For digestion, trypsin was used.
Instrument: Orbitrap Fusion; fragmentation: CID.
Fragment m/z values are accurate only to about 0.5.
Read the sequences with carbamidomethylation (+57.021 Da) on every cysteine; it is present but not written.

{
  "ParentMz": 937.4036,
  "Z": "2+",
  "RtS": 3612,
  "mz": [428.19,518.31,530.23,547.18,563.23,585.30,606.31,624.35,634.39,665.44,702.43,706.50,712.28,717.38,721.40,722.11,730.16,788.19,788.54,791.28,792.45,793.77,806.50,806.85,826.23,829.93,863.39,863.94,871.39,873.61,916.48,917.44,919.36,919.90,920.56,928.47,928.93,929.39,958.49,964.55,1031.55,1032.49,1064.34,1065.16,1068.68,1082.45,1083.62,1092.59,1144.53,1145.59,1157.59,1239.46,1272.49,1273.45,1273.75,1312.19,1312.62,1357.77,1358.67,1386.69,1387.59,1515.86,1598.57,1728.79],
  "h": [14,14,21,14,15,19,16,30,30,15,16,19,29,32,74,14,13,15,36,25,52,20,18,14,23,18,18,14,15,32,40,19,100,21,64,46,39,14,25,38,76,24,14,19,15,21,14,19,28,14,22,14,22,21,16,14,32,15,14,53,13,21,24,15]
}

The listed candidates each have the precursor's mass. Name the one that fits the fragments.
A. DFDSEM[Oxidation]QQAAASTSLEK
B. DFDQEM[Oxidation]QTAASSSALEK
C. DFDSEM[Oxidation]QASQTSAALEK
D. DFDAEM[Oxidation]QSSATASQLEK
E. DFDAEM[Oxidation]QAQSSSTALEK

Candidate B, DFDQEM[Oxidation]QTAASSSALEK.

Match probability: 99%
Peak annotations: y6 at 634.39, y7 at 721.40, y8 at 792.45, y9 at 863.39, y10 at 964.55, y11 at 1092.59, y15 2+ at 806.50, b9 at 1082.45, b15 at 1598.57, y5-NH3 at 530.23, b9-H2O at 1064.34, precursor-H2O 2+ at 928.47, b9 M+1 at 1083.62